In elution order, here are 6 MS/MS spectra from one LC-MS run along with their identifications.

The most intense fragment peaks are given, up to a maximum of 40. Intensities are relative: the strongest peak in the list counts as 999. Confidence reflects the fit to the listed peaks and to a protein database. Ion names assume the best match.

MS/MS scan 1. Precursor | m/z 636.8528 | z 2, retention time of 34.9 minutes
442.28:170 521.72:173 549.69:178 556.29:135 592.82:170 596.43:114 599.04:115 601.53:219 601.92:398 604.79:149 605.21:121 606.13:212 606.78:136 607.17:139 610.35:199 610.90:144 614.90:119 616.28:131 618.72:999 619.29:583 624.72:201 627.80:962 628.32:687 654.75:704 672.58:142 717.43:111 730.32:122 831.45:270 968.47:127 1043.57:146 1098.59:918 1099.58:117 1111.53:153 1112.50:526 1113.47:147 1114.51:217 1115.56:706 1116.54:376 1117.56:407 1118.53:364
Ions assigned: b1 442.28 | b2 556.29 | b3-17 596.43 | precursor-18^2 627.80 | y7 717.43 | y8 831.45 | b8 1098.59 | b8 13C 1099.58
Proposed sequence: [TMTpro]-HNGSLVADR
Confidence: high
Measured neutral mass: 1271.691 Da

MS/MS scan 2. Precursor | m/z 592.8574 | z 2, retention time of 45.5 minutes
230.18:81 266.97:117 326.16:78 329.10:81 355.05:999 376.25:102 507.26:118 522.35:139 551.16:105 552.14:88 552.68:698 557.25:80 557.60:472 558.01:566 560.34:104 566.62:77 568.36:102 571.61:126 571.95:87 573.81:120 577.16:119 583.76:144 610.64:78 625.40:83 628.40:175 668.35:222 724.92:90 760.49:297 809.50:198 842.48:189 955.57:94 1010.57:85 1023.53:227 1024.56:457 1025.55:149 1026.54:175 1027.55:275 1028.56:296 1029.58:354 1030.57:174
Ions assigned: y3-17 326.16 | b1 376.25 | b3 560.34 | y6 568.36 | precursor-18^2 583.76 | y7 625.40 | y9 809.50 | b7 842.48 | b9 1010.57
Proposed sequence: [TMTpro]-AALGGPAPAR
Confidence: high
Measured neutral mass: 1183.700 Da

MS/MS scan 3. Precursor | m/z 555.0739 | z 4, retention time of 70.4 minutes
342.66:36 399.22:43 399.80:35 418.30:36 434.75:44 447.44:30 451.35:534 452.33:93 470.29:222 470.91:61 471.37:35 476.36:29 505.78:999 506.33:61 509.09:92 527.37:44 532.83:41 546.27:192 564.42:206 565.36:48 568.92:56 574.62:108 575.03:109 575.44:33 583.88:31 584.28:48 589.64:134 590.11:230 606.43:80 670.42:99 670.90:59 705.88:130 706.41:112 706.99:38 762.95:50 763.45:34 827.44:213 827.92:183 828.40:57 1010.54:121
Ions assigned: b3^2 342.66 | b4^2 399.22 | b1 418.30 | b5^2 434.75 | y1 451.35 | y1 13C 452.33 | a2 527.37 | b7-18^2 532.83 | y2-18 546.27 | y2 564.42 | y2 13C 565.36 | b8^2 606.43 | b9^2 670.42 | b10^2 705.88 | b11^2 762.95 | b12^2 827.44
Proposed sequence: [TMTpro]-IHEIATIEQANEIK[TMTpro]
Confidence: very high
Measured neutral mass: 2216.266 Da

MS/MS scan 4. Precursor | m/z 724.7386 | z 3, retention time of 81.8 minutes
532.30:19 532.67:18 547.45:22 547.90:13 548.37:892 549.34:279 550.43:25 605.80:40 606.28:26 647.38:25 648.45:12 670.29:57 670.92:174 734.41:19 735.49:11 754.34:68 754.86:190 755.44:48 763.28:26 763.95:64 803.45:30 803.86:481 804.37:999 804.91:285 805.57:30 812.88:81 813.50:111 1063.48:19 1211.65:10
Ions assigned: y2 548.37 | y2 13C 549.34 | b9^2 605.80 | y3 647.38 | y3 13C 648.45 | b10^2 670.29 | y4 734.41 | y4 13C 735.49 | b12-18^2 754.34 | b12^2 763.28 | b13-18^2 804.37 | b13^2 812.88 | b8 1063.48
Proposed sequence: [TMTpro]-AAELSTDAFEVSVPK[TMTpro]
Confidence: high
Measured neutral mass: 2171.194 Da

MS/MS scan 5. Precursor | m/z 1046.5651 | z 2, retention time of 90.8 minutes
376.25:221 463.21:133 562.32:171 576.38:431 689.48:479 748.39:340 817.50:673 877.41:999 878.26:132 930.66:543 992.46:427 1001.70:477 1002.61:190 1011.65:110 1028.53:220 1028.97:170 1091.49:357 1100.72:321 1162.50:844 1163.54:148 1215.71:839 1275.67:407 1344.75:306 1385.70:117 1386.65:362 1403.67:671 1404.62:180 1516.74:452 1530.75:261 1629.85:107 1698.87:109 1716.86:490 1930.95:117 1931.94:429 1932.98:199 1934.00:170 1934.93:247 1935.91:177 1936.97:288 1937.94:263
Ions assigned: b1 or y3 376.25 | b2 463.21 | y5 562.32 | b3 576.38 | b4 689.48 | y7 748.39 | b5 817.50 | y8 877.41 | y8 13C 878.26 | b6 930.66 | y9 992.46 | b7 1001.70 | b7 13C 1002.61 | y10 1091.49 | b8 1100.72 | y11 1162.50 | y11 13C 1163.54 | b9 1215.71 | y12 1275.67 | b10 1344.75 | y13-18 1385.70 | y13-17 1386.65 | y13 1403.67 | y13 13C 1404.62 | y14 1516.74 | b12 1530.75 | y15 1629.85 | y16-18 or b14-18 1698.87 | y16 1716.86
Proposed sequence: [TMTpro]-ASLIQIAVDEGESVNSR
Confidence: very high
Measured neutral mass: 2091.116 Da

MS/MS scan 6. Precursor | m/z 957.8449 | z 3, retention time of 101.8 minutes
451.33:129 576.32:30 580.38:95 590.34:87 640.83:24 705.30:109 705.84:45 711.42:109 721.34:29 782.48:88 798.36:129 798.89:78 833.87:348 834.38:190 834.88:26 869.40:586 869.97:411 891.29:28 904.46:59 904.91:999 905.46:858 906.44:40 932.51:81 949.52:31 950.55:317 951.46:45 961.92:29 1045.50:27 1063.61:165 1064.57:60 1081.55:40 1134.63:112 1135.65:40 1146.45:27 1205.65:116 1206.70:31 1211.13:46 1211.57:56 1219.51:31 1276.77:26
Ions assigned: y1 451.33 | b8^2 576.32 | y2 580.38 | b3 590.34 | b9^2 640.83 | b10^2 705.30 | y3 711.42 | y4 782.48 | b11^2 798.36 | b12^2 833.87 | b13^2 869.40 | b14^2 904.91 | y6-18 932.51 | y6 950.55 | y6 13C 951.46 | b17^2 1045.50 | y7 1063.61 | y7 13C 1064.57 | b18^2 1081.55 | y8 1134.63 | y8 13C 1135.65 | y9 1205.65 | y9 13C 1206.70 | b20^2 1211.57 | y10 1276.77
Proposed sequence: [TMTpro]-GLDPVEHVEEWAAALPAAMEK[TMTpro]
Confidence: very high
Measured neutral mass: 2870.513 Da

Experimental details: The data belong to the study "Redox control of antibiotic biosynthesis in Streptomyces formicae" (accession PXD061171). The sample is from Streptomyces formicae. The sample: material: whole-cell biomass; medium: SFM agar; time: 5 days growth. Digestion protease: trypsin. Note that the data were acquired on Orbitrap Eclipse with CID fragmentation. MS2 resolution: low (0.5 m/z tolerance).